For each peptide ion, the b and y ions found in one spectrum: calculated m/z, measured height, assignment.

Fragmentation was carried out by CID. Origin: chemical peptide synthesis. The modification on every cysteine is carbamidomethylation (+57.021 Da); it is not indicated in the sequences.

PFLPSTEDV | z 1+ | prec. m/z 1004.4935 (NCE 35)
-----
• 358.21 Th, 1 "b3"
• 455.27 Th, 3 "b4"
• 463.20 Th, 1 "y4"
• 542.30 Th, 3 "b5"
• 550.24 Th, 1 "y5"
• 643.34 Th, 8 "b6"
• 647.29 Th, 100 "y6"
• 760.37 Th, 28 "y7"
• 772.39 Th, 18 "b7"
• 887.41 Th, 27 "b8"
• 907.44 Th, 1 "y8"
-----

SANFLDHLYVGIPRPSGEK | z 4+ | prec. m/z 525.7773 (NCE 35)
-----
• 159.08 Th, 1 "b2"
• 385.71 Th, 2 "y7++"
• 470.76 Th, 4 "y9++"
• 484.94 Th, 2 "y13+++"
• 517.26 Th, 4 "y5"
• 520.30 Th, 1 "y10++"
• 560.97 Th, 11 "y15+++"
• 601.83 Th, 3 "y11++"
• 610.00 Th, 19 "y16+++"
• 648.30 Th, 100 "b6"
• 658.37 Th, 1 "y12++"
• 665.84 Th, 1 "b12++"
• 671.69 Th, 1 "y18+++"
-----

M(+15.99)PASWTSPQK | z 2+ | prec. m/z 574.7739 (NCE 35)
-----
• 245.10 Th, 29 "b2"
• 275.17 Th, 4 "y2"
• 316.13 Th, 22 "b3"
• 372.22 Th, 39 "y3"
• 403.16 Th, 14 "b4"
• 452.73 Th, 8 "y8++"
• 459.26 Th, 45 "y4"
• 501.26 Th, 20 "y9++"
• 560.30 Th, 63 "y5"
• 589.24 Th, 4 "b5"
• 690.29 Th, 12 "b6"
• 746.38 Th, 43 "y6"
• 777.32 Th, 8 "b7"
• 833.42 Th, 100 "y7"
• 874.38 Th, 8 "b8"
• 904.45 Th, 65 "y8"
• 1001.51 Th, 20 "y9"
• 1002.43 Th, 16 "b9"
-----

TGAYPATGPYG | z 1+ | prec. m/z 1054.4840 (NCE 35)
-----
• 336.16 Th, 3 "y3"
• 393.18 Th, 3 "y4"
• 490.23 Th, 1 "b5"
• 494.22 Th, 7 "y5"
• 561.27 Th, 6 "b6"
• 662.31 Th, 100 "y7"
• 719.34 Th, 10 "b8"
• 816.39 Th, 2 "b9"
• 825.38 Th, 18 "y8"
• 896.41 Th, 3 "y9"
• 979.45 Th, 17 "b10"
-----